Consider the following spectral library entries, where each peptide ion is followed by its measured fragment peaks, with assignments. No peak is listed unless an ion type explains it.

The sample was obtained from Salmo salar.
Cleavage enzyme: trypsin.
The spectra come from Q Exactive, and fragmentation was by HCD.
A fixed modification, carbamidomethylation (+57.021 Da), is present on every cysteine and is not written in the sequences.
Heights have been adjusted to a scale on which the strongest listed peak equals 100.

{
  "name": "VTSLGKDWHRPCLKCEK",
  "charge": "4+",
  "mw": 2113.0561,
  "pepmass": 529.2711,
  "data": {"147.113": [19.7, "y_1"],"173.129": [100.0, "a_2"],"201.124": [33.4, "b_2"],"258.145": [7.2, "y_2-H2O"],"436.187": [31.0, "y_3"],"545.777": [6.8, "y_8²⁺"],"564.284": [8.4, "y_4"],"571.951": [9.5, "y_13³⁺"],"614.310": [21.5, "y_9²⁺"],"638.659": [21.6, "y_15³⁺"],"707.349": [24.9, "y_10²⁺"],"755.868": [6.9, "y_11-H2O²⁺"],"756.351": [8.4, "y_11-NH3²⁺"],"764.855": [39.2, "y_11²⁺"],"848.914": [7.5, "y_13-NH3²⁺"],"857.420": [58.9, "y_13²⁺"],"934.452": [25.3, "y_7"]}
}
Match probability: 0.99

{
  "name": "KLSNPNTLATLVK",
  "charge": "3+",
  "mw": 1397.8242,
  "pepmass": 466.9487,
  "data": {"101.108": [8.2, "a_1"],"129.102": [100.0, "y_1-H2O"],"130.086": [37.5, "y_1-NH3"],"147.113": [60.3, "y_1"],"173.092": [7.3, "internal AT"],"187.144": [27.4, "internal TL-CO"],"197.129": [5.0, "internal TL-H2O"],"202.082": [6.3, "internal SN"],"212.103": [33.8, "internal NP"],"215.139": [20.4, "internal TL"],"224.176": [9.2, "b_2-H2O"],"228.171": [5.6, "y_2-H2O"],"242.186": [8.6, "b_2"],"246.181": [46.4, "y_2"],"268.166": [51.9, "internal TLA-H2O"],"286.177": [27.5, "internal TLA"],"295.140": [9.1, "internal PNT-H2O"],"311.208": [5.2, "b_3-H2O"],"313.151": [12.7, "internal PNT"],"329.220": [7.6, "b_3"],"359.265": [16.8, "y_3"],"385.246": [7.1, "internal ATLV"],"399.257": [6.1, "internal LATL"],"425.248": [5.2, "b_4-H2O"],"426.234": [50.8, "b_4-NH3"],"443.261": [30.1, "b_4"],"460.312": [25.4, "y_4"],"469.787": [6.6, "y_9-H2O²⁺"],"513.342": [8.6, "y_5-H2O"],"531.351": [64.9, "y_5"],"540.316": [8.7, "b_5"],"637.330": [6.0, "b_6-NH3"],"644.433": [24.0, "y_6"],"654.356": [13.5, "b_6"],"737.390": [6.6, "b_7-H2O"],"745.480": [15.5, "y_7"],"755.404": [10.1, "b_7"],"842.502": [6.4, "y_8-NH3"]}
}
Match probability: 0.99

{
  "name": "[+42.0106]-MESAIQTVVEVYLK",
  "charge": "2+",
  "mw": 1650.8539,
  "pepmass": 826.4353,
  "data": {"129.102": [8.4, "y_1-H2O"],"130.086": [5.6, "y_1-NH3"],"136.076": [7.7, "imm Y"],"146.063": [19.0, "a_1"],"147.112": [14.8, "y_1"],"174.058": [36.0, "b_1"],"201.123": [6.5, "internal TV"],"229.119": [9.5, "internal VE"],"242.150": [2.9, "internal IQ"],"260.197": [13.0, "y_2"],"270.108": [18.5, "internal ESA-H2O"],"288.118": [5.1, "internal ESA"],"303.101": [31.4, "b_2"],"311.172": [4.9, "internal QTV-H2O"],"328.188": [12.0, "internal VVE"],"329.183": [2.9, "internal QTV"],"372.122": [100.0, "b_3-H2O"],"390.133": [15.8, "b_3"],"423.260": [30.7, "y_3"],"427.256": [4.9, "internal VVEV"],"428.252": [2.7, "internal QTVV"],"429.235": [6.9, "internal TVVE"],"443.160": [76.6, "b_4-H2O"],"461.170": [29.4, "b_4"],"491.249": [5.4, "internal VEVY"],"522.330": [16.4, "y_4"],"574.253": [12.3, "b_5"],"651.371": [17.3, "y_5"],"750.439": [20.2, "y_6"],"785.354": [2.9, "b_7-H2O"],"849.508": [11.8, "y_7"],"950.554": [21.7, "y_8"],"1060.612": [3.0, "y_9-H2O"],"1061.596": [9.2, "y_9-NH3"],"1078.616": [17.8, "y_9"],"1191.692": [11.1, "y_10"]}
}
Match probability: 0.99